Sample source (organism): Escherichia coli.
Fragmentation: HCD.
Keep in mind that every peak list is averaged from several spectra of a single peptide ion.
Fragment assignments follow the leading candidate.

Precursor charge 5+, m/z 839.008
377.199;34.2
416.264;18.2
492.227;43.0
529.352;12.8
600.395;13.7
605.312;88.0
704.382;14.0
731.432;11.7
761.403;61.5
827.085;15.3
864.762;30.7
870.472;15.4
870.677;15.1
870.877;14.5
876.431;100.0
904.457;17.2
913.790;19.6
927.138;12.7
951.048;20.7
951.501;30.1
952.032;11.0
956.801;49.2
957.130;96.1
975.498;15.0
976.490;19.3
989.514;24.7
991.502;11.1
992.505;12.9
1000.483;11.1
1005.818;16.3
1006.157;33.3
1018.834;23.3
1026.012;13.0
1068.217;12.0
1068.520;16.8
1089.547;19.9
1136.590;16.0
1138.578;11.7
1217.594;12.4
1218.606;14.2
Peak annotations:
y3	377.199
y4	492.227
y5	605.312
y6	704.382
y7	761.403
y8	876.431
y9	989.514
y10	1136.590
b22 2+	1218.606
Best match: SVPAIFLDRDGTINVDHGYVHEIDN[Deamidated]FEFIDGVIDAMR 75%; or SVPAIFLDRDGTIN[Deamidated]VDHGYVHEIDNFEFIDGVIDAMR 15%
Taxon: Escherichia coli